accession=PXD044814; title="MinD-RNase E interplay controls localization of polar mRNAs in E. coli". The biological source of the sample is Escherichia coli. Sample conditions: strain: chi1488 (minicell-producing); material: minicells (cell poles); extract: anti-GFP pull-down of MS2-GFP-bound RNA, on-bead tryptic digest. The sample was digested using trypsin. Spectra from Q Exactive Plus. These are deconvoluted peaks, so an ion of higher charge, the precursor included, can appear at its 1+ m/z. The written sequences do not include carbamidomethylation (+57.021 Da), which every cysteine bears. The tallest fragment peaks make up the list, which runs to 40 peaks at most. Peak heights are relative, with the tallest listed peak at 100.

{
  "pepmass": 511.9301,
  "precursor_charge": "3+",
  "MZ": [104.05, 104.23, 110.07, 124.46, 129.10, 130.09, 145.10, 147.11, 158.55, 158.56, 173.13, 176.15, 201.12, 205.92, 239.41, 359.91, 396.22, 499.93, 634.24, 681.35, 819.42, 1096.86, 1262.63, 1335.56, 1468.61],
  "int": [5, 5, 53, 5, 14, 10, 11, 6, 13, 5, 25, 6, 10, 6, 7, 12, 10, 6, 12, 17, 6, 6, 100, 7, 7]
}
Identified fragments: 147.11 (y1), 819.42 (y7), 1262.63 (y12), 681.35 (y13^2+), 129.10 (y1-H2O), 130.09 (y1-NH3), 145.10 (a2), 173.13 (int(TV-CO)), 201.12 (int(TV))
Possible peptides:
- ATVTGDGLSQEAKEK (0.90)
Molecular formula: C63H108N18O26 | Monoisotopic mass: 1532.7682 Da | Mass error: +0.2 ppm | Explained intensity: 55% | Protein match: Potassium binding protein Kbp (kbp, P0ADE6) | Location: 55-69 | Species: Escherichia coli | Residues whose order the peaks leave open: A1-T2, T4-L8, S9-E14